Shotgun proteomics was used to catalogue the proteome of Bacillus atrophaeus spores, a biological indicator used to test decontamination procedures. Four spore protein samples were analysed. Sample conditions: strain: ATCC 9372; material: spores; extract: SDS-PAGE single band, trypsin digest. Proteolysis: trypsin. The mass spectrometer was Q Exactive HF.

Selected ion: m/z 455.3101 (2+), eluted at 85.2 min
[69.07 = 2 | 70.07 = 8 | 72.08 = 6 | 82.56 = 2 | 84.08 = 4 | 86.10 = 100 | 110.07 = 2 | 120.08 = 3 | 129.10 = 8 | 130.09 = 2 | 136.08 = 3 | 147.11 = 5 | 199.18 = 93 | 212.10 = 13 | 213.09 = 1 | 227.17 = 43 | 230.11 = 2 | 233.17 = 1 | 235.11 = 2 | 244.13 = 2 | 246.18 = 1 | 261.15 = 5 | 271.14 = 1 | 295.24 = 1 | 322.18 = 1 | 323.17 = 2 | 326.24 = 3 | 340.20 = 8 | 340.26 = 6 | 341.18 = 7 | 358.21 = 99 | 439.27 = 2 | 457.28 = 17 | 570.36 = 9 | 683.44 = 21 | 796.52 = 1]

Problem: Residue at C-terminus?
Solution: K = lysine.

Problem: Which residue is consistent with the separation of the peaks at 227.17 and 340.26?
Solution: The match is leucine or isoleucine (L/I): gap 113.09, residue mass 113.08.

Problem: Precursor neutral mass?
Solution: First m/z − 1.00728, then × 2: 908.606 Da.

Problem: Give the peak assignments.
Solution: immonium P 70.07; immonium V 72.08; immonium K-NH3 84.08; immonium L/I 86.10; y1-H2O 129.10; y1-NH3 130.09; y1 147.11; a2 199.18; int. PN 212.10; b2 227.17; y2-NH3 244.13; y2 261.15; int. LLV 326.24; y3-H2O 340.20; b3 340.26; y3-NH3 341.18; y3 358.21; y4-H2O 439.27; y4 457.28; y5 570.36; y6 683.44; y7 796.52

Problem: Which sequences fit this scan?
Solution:
- LILLVPNK | firm, 99%

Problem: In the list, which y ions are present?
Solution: y1, y2, y3, y4, y5, y6 and y7.

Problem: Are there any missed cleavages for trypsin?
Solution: Zero missed sites.